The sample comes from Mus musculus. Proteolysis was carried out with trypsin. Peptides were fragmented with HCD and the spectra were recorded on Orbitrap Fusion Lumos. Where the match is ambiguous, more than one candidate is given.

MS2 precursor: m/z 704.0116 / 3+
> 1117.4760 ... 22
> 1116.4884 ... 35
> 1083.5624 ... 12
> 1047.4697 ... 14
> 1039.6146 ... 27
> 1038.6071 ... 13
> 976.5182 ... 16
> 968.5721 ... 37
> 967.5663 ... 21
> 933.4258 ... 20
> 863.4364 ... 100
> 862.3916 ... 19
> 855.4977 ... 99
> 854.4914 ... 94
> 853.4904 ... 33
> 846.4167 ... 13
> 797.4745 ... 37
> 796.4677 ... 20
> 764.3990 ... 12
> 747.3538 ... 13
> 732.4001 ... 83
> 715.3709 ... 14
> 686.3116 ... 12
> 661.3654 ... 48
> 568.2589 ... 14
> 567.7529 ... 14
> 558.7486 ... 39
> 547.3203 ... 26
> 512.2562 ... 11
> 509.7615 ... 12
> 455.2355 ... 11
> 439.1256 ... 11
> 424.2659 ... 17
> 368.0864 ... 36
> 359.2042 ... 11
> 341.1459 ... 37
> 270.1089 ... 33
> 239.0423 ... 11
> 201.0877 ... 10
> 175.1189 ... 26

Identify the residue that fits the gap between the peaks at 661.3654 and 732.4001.
Taking the difference yields 71.0347, in agreement with alanine (A), residue mass 71.0371.

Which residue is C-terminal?
Arginine, written R.

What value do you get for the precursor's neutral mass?
It comes to 2109.013 Da, via (m/z − 1.00728) × 3.

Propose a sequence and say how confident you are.
#1 VRVS(+79.97)PQDANSLMANGTLTR [0.99]

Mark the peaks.
175.1189	y1
547.3203	y5
661.3654	y6
732.4001	y7
863.4364	y8
976.5182	y9
747.3538	b6
862.3916	b7
933.4258	b8
1047.4697	b9
567.7529	b10(2+)
715.3709	y7-17
846.4167	y8-17
424.2659	b4-98
764.3990	b7-98
1116.4884	b10-18
1117.4760	b10-17
558.7486	b10-18(2+)
341.1459	int. PQD
568.2589	b10(2+)+i

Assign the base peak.
Identity of m/z 863.4364: y8 - the last 8 residues (MANGTLTR), charge 1+.